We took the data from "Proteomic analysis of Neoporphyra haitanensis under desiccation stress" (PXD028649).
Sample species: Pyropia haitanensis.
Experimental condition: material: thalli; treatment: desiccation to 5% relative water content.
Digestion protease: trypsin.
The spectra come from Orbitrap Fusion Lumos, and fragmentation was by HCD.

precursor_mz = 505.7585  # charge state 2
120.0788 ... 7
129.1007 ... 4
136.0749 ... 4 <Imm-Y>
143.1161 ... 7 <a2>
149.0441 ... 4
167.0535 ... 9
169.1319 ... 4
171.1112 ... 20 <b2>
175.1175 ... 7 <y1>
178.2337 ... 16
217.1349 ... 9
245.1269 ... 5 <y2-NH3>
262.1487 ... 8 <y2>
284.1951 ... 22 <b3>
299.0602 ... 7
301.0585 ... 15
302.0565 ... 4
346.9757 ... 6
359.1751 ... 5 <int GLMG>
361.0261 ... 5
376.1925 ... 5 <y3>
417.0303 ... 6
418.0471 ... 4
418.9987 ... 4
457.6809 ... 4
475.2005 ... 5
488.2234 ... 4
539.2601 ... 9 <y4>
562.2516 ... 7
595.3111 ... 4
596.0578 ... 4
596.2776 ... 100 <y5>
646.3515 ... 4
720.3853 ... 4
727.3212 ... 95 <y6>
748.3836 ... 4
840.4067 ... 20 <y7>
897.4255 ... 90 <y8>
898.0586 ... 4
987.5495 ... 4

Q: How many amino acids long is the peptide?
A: The peptide is 9 residues long.

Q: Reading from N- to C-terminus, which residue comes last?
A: It is arginine (R).

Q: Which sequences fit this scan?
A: IGLMGYNSR
Confidence: 99%

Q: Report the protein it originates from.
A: Uncharacterized protein (I4F81_007035, A0ACC3C3F5, Pyropia yezoensis), residues 372 to 380.

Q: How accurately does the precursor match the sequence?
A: The calculated m/z equals 505.7580; accordingly, the error equals +0.9 ppm.

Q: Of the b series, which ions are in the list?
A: b2 and b3.

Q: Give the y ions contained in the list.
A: y1, y2, y3, y4, y5, y6, y7 and y8.